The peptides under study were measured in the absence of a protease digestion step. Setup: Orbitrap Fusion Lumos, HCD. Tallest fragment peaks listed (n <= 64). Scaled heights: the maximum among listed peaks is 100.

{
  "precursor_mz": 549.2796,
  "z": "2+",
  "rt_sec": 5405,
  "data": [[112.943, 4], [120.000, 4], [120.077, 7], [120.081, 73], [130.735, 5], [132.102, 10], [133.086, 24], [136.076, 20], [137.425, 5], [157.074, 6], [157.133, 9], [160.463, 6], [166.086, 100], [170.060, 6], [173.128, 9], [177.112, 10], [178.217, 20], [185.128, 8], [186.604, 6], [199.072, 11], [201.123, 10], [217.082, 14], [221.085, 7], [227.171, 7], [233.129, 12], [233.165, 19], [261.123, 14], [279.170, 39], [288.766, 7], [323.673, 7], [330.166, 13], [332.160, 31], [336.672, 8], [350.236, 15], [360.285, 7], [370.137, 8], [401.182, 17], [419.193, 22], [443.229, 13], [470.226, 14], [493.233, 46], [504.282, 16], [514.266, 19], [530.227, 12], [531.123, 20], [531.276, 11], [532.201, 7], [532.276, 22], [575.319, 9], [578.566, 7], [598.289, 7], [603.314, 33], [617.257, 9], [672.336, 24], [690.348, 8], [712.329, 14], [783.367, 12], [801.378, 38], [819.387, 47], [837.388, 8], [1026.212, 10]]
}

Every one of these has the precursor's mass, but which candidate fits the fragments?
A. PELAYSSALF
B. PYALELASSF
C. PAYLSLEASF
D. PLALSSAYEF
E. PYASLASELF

Answer: E, PYASLASELF.

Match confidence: almost certain, 99%
Peak labels:
mz,ion
166.09,y1
279.17,y2
261.12,b2
332.16,b3
419.19,b4
532.28,b5
603.31,b6
690.35,b7
819.39,b8
401.18,b4-H2O
514.27,b5-H2O
672.34,b7-H2O
801.38,b8-H2O
233.13,a2
504.28,a5
575.32,a6
157.13,internal-LA-CO
173.13,internal-SL-CO
185.13,internal-LA
199.07,internal-SE-H2O
201.12,internal-SL
217.08,internal-SE
330.17,internal-SEL
120.08,imm. F
136.08,imm. Y